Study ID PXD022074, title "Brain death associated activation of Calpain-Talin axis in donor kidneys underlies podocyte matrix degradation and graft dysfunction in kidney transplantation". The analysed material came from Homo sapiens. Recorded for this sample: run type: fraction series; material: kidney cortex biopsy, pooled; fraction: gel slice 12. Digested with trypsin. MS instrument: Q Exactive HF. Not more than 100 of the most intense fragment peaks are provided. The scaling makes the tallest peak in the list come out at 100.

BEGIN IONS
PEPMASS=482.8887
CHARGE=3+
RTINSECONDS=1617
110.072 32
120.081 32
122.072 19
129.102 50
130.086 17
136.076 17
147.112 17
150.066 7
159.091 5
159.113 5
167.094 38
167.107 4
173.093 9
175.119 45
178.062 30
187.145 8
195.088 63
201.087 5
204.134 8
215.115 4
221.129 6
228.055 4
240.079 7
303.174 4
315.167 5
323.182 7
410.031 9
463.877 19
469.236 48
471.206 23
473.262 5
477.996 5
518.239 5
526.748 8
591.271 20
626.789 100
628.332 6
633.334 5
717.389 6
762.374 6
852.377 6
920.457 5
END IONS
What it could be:
- GHAEDYERWQR [99%]
Precursor mass error: +0.4 ppm
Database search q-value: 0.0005
Protein: Choline dehydrogenase, mitochondrial (CHDH, Q8NE62)
Position in protein: 142-152
Species: Homo sapiens
Observed mass: 1445.644 Da
Order not fixed by the main ion series: Y6-E7, R8-W9
Marked peaks: [(110.07, "imm(H)"), (136.08, "imm(Y)"), (159.09, "imm(W)"), (167.09, "a2"), (173.09, "int. AE-CO"), (175.12, "y1"), (195.09, "b2"), (201.09, "int. AE"), (303.17, "y2"), (323.18, "y4²⁺"), (463.88, "y10³⁺"), (469.24, "y6²⁺"), (518.24, "y7-NH3²⁺"), (526.75, "y7²⁺"), (591.27, "y8²⁺"), (626.79, "y9²⁺"), (628.33, "y4-NH3")]